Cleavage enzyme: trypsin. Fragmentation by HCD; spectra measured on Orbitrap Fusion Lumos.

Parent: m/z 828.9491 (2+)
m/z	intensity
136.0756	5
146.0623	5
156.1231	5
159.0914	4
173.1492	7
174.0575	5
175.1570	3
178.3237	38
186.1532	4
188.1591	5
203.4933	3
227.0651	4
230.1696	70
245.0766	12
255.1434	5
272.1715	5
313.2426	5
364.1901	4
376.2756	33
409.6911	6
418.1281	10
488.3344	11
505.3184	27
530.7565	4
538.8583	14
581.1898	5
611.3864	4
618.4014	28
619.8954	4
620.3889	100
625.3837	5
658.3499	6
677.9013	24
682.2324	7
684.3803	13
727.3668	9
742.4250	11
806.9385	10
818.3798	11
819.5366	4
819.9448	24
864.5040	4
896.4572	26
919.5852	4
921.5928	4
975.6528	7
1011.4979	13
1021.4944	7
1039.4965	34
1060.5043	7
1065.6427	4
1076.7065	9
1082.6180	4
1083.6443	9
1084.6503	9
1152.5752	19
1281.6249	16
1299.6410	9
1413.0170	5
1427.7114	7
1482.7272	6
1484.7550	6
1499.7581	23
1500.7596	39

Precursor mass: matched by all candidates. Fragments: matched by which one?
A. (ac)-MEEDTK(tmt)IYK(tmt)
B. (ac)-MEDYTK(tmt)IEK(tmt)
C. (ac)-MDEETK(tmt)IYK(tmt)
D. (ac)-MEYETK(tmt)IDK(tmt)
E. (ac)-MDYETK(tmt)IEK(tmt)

The answer is (ac)-MEDYTK(tmt)IEK(tmt), option B.

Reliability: 0.99
Ion assignments: 136.0756: Y immonium; 146.0623: a1; 174.0575: b1; 227.0651: internal-ED-H2O; 230.1696: tag ion; 245.0766: internal-ED; 376.2756: y1; 418.1281: b3; 488.3344: y4^2; 505.3184: y2; 538.8583: y5^2; 581.1898: b4; 611.3864: y6-H2O^2; 618.4014: y3; 620.3889: y6^2; 677.9013: y7^2; 682.2324: b5; 742.4250: y8^2; 819.9448: parent-H2O^2; 975.6528: y4; 1011.4979: a6; 1021.4944: b6-H2O; 1039.4965: b6; 1076.7065: y5; 1152.5752: b7; 1281.6249: b8